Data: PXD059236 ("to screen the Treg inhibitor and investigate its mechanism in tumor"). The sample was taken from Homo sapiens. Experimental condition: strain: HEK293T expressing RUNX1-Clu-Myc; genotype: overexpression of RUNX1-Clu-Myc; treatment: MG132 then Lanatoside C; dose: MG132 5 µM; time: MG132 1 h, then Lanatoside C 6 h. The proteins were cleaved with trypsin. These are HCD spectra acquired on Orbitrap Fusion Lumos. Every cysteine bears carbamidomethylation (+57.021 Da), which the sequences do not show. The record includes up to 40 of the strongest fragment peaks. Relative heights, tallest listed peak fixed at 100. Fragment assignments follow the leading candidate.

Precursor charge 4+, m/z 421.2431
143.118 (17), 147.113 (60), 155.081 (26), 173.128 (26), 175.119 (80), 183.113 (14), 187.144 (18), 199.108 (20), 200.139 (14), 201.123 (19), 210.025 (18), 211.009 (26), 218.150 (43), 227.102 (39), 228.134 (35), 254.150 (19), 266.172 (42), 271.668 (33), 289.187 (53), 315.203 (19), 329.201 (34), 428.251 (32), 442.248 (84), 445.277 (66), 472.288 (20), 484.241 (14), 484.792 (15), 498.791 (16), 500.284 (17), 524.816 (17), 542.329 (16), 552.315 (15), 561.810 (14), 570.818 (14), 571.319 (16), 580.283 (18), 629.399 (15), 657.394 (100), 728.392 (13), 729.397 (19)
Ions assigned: [(147.113, "y1"), (155.081, "int. GP"), (199.108, "int. PE-CO"), (200.139, "y2-H2O"), (201.123, "y2-NH3"), (218.150, "y2"), (227.102, "int. PE"), (228.134, "int. GVA"), (254.150, "int. PGV"), (271.668, "y6^2+"), (289.187, "y3"), (329.201, "b5^2+"), (428.251, "y5-NH3"), (442.248, "b7^2+"), (445.277, "y5"), (484.241, "int. PELSG"), (498.791, "b8^2+"), (542.329, "y6"), (561.810, "b10-H2O^2+"), (570.818, "b10^2+"), (571.319, "b10^2+ iso1"), (629.399, "a5"), (657.394, "b5")]
Top hit: HLRLHPELSGPGVAAK 0.99
Chemical formula: C75H124N24O20; Bonds covered: 8 of 15; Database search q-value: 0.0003; Species: Homo sapiens; Residues the ladder does not order: H1-H5, P6-E7, S9-G10, G12-V13